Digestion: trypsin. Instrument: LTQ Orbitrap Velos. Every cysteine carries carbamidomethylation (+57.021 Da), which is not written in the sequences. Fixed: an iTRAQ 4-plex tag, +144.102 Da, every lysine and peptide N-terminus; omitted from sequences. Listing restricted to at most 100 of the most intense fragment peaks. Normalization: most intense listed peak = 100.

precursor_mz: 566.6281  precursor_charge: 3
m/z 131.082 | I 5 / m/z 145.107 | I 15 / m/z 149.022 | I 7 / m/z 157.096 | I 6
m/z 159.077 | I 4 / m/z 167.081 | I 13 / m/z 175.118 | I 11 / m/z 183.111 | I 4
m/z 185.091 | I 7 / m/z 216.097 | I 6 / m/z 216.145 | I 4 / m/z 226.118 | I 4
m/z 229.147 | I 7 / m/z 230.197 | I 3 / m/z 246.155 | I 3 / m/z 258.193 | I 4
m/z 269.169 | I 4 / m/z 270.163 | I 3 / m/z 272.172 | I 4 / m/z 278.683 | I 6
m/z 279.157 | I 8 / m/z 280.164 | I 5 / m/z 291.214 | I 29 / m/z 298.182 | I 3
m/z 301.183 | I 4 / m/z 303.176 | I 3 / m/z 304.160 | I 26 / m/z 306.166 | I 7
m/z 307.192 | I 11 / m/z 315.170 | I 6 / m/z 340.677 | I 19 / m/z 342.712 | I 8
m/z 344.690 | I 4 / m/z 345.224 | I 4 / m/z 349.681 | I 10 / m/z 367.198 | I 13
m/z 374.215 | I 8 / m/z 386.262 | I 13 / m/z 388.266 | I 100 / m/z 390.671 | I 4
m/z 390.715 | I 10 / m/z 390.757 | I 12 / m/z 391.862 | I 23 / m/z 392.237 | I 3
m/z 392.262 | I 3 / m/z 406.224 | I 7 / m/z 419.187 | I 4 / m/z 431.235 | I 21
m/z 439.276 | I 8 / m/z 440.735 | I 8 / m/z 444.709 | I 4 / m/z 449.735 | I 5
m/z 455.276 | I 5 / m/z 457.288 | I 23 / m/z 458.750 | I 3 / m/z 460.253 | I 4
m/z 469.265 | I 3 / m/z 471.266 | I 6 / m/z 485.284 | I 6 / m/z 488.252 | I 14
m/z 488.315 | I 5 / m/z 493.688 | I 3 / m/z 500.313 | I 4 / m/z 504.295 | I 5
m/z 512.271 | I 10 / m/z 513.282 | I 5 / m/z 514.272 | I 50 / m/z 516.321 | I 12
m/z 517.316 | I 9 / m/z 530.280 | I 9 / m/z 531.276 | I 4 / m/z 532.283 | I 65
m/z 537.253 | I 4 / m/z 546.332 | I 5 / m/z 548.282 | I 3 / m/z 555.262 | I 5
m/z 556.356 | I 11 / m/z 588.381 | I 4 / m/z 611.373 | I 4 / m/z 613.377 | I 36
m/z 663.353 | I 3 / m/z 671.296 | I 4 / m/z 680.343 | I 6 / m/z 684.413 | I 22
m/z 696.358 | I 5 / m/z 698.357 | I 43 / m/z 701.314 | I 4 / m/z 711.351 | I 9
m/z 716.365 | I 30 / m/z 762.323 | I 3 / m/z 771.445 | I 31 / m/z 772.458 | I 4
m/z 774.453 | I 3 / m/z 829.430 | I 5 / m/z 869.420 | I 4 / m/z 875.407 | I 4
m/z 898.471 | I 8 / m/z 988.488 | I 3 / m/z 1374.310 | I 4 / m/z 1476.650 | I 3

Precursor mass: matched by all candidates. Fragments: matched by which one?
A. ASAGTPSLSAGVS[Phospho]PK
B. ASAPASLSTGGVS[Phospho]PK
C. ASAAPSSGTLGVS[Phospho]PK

Candidate A: ASAGTPSLSAGVS[Phospho]PK.

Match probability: 99%
Fragment annotation: 131.082 int SA-CO; 145.107 tag ion; 157.096 int GV; 159.077 int SA; 167.081 int PS-H2O; 185.091 int PS; 216.097 int SAG; 216.145 b1; 229.147 y3-H3PO4++; 278.683 y4-H3PO4++; 291.214 y1; 303.176 b2; 307.192 y5-H3PO4++; 342.712 y6-H3PO4++; 374.215 b3; 388.266 y2; 431.235 b4; 457.288 y3-H3PO4; 514.272 b5-H2O; 532.283 b5; 537.253 y3-H2O; 555.262 y3; 556.356 y4-H3PO4; 613.377 y5-H3PO4; 684.413 y6-H3PO4; 698.357 y13++; 711.351 y5; 716.365 b7; 771.445 y7-H3PO4; 869.420 y7; 898.471 b9-H2O